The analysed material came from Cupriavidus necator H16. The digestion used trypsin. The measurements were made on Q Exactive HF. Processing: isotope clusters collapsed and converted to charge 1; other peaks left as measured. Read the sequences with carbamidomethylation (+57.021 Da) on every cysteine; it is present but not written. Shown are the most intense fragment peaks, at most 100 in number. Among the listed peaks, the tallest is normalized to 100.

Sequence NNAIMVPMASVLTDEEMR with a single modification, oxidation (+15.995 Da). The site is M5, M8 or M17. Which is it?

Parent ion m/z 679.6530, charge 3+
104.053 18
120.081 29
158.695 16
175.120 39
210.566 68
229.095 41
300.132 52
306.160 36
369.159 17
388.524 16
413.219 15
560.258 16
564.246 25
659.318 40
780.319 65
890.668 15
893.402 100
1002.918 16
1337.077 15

Modification at M5 explains b5 at 560.258 and b6 at 659.318; modification at M8 does not. For b6 at 659.318, y6 at 780.319 and y7 at 893.402, M5 gives a match and placement on M17 gives none. The modification is assigned to M5: NNAIM[+15.9949]VPMASVLTDEEMR.

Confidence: strong, 95%
Peak labels: 104.053 M immonium | 175.120 y1 | 229.095 b2 | 300.132 b3 | 306.160 y2 | 413.219 b4 | 560.258 b5 | 564.246 y4 | 659.318 b6 | 780.319 y6 | 893.402 y7